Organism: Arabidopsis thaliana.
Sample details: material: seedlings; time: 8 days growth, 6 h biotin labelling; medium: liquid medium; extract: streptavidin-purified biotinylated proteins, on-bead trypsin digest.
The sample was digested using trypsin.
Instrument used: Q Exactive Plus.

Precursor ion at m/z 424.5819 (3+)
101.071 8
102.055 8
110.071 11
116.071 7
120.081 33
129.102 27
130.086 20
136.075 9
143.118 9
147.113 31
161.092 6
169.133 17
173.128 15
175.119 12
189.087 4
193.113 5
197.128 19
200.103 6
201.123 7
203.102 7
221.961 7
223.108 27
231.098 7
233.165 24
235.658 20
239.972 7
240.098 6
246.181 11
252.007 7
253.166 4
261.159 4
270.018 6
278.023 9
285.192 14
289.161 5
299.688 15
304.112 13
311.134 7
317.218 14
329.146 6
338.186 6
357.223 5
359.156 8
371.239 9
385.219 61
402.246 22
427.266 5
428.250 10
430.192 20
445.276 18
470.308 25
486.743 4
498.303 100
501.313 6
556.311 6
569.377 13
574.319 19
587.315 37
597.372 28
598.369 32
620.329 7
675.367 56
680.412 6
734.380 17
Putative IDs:
* LRDIVTEQAVK [high]
Mods: none
Precursor mass error: -0.5 ppm
Explained intensity: 57%
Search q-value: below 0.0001
What each peak is:
mz,ion
498.303,b4
385.219,b3
675.367,y6
147.113,y1
597.372,b5
129.102,y1-H2O
470.308,a4
130.086,y1-NH3
430.192,int(TEQA)
574.319,y5
445.276,y4
173.128,int(VT-CO)
317.218,y3
569.377,a5
246.181,y2
428.250,y4-NH3
101.071,imm Q
102.055,imm E
359.156,int(TEQ)
231.098,int(TE)
201.123,int(VT)
203.102,int(TE-CO)
311.134,int(EQA-H2O)
556.311,y5-H2O
680.412,b6-H2O
338.186,y6 2+
200.103,int(QA)
329.146,int(EQA)
427.266,y4-H2O
357.223,a3
193.113,b3 2+
253.166,b2-NH3